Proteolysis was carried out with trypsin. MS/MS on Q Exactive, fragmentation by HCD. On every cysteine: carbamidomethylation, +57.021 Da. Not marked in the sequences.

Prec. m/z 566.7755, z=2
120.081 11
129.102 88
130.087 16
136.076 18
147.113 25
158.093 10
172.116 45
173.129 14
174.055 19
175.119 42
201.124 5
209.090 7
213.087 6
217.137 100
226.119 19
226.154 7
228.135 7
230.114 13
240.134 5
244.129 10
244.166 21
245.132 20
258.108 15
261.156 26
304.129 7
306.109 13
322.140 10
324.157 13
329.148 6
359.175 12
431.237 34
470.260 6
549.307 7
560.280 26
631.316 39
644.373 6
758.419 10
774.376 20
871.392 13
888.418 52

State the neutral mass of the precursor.
By the relation M = (m/z − 1.00728) × 2, M is 1131.536 Da.

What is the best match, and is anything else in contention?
{"MINE[Methyl]AEGQAR": "90%"}

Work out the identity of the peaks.
158.09 -> y1-NH3; 175.12 -> y1; 217.14 -> a2; 228.14 -> internal-IN; 230.11 -> internal-NE[Methyl]-CO; 245.13 -> b2; 258.11 -> internal-NE[Methyl]; 329.15 -> internal-NE[Methyl]A; 359.18 -> b3; 431.24 -> y4; 560.28 -> y5; 631.32 -> y6; 774.38 -> y7; 871.39 -> y8-NH3; 888.42 -> y8

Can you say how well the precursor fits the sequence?
Taking 566.7744 as the calculated m/z, the error equals +1.9 ppm.